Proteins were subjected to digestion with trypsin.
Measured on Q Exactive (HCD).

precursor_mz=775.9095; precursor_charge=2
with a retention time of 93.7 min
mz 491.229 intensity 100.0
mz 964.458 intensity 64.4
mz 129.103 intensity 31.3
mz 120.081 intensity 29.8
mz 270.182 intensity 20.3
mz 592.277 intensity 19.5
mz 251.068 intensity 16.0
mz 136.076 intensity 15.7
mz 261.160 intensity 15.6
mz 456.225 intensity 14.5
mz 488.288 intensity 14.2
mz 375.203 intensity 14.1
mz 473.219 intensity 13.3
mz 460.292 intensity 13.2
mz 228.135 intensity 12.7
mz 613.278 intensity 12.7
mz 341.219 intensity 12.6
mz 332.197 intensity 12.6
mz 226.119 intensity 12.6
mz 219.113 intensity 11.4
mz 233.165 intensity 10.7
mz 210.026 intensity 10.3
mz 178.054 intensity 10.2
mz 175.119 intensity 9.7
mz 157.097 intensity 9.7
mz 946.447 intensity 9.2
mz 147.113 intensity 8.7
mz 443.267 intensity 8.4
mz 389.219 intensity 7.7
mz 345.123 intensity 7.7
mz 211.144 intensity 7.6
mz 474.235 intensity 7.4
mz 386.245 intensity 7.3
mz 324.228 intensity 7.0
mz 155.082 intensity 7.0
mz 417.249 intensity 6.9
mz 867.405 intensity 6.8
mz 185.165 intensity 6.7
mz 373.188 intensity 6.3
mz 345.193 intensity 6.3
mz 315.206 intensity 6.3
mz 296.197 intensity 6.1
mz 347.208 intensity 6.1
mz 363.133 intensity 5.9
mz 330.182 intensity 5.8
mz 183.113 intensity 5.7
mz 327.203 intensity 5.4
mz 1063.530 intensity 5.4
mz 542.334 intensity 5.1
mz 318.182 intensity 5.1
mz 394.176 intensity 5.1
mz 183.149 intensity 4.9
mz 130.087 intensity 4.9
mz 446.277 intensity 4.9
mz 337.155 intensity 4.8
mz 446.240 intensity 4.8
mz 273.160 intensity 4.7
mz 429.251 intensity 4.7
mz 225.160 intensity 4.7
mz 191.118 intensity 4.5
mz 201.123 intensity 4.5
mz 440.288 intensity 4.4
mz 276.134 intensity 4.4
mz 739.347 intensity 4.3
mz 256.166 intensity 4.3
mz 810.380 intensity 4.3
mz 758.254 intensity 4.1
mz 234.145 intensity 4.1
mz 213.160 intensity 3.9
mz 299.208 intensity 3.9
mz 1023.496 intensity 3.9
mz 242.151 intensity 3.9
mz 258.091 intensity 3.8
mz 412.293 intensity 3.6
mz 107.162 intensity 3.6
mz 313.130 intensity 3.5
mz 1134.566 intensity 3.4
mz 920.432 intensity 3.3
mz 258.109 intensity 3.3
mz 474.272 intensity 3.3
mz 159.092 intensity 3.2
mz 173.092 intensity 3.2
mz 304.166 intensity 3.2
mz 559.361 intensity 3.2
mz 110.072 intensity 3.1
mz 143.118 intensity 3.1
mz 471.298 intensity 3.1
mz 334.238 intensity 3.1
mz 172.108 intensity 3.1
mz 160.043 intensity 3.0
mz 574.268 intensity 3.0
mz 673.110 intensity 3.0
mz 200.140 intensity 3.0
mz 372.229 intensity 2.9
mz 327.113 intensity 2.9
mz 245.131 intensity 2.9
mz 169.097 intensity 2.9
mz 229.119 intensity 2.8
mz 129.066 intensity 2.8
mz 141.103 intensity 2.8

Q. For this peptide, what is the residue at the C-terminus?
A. That is lysine (K).

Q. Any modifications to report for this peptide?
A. The answer is no.

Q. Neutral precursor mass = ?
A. It is 1549.804 Da, since (m/z − 1.00728) × 2 gives that value.

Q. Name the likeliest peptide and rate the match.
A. GVLFGLPGAFTPGCSK
ID confidence: confident, 99%
Not ruled out: none in contention

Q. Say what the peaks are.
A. 147.113: y1; 234.145: y2; 337.155: y3; 394.176: y4; 491.229: y5; 592.277: y6; 739.347: y7; 810.380: y8; 867.405: y9; 964.458: y10; 1134.566: y12; 157.097: b2; 270.182: b3; 417.249: b4; 474.272: b5; 130.087: y1-NH3; 473.219: y5-H2O; 574.268: y6-H2O; 946.447: y10-H2O; 129.103: a2; 446.277: a5; 129.066: internal GA; 155.082: internal PG; 183.149: internal LP-CO; 185.165: internal VL-CO; 191.118: internal AF-CO; 211.144: internal LP; 213.160: internal VL; 219.113: internal AF; 226.119: internal PGA; 233.165: internal LF-CO; 258.091: internal PGC; 261.160: internal LF; 276.134: internal GAF; 318.182: internal LFG; 345.123: internal PGCS; 373.188: internal PGAF; 474.235: internal PGAFT; 120.081: imm(F)

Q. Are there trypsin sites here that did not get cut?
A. No missed cleavages.

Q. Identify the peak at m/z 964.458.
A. The signal at m/z 964.458 corresponds to y10, namely the last 10 residues (PGAFTPGCSK), charge 1+.

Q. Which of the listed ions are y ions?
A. y1, y2, y3, y4, y5, y6, y7, y8, y9, y10 and y12.